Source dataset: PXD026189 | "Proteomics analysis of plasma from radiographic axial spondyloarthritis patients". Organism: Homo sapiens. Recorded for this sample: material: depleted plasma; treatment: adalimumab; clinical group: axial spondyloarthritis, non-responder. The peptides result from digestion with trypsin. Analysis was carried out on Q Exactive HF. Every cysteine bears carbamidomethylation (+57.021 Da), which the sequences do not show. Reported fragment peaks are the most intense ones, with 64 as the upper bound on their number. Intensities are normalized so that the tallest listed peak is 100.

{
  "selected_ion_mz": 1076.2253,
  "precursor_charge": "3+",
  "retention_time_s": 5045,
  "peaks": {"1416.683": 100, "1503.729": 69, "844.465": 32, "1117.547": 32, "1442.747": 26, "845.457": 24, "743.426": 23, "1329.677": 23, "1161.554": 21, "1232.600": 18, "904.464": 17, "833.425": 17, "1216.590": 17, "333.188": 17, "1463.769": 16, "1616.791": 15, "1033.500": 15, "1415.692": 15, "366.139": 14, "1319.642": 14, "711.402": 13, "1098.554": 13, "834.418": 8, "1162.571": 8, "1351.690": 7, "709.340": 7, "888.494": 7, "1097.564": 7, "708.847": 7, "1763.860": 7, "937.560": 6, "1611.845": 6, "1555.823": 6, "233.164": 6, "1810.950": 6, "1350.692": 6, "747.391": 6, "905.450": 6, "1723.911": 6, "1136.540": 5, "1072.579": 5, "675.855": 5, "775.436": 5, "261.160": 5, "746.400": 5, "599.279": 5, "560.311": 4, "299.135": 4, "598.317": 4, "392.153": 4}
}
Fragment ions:
mz,ion
233.164,internal FL-28
261.160,internal FL
333.188,y3
392.153,internal NNY
560.311,y5
675.855,b12^2
708.847,y13^2
746.400,y6
775.436,b7
833.425,y7
904.464,y8
1033.500,y9
1097.564,b20^2
1161.554,y10
1232.600,y11
1319.642,y12
1350.692,b12
1351.690,b12 isotope
1416.683,y13
1463.769,b13
1503.729,y14
1616.791,y15
1723.911,b15
1763.860,y16
1810.950,b16
First choice: LTGKIDFLNNYALFLSPSAQQ[+0.9840]ASWQVSAR
Posterior probability: 0.95
Could also be: none
Elemental formula: C147H224N38O44
Monoisotopic mass: 3225.6459 Da
Precursor error: +2.5 ppm
Bond coverage: 15 of 28
Protein match: Apolipoprotein B-100 (APOB, P04114)
Taxon: Homo sapiens
Measured neutral mass: 3225.654 Da
Stretches of unproven order: L1-F7, L8-A12, Q25-V26, S27-R29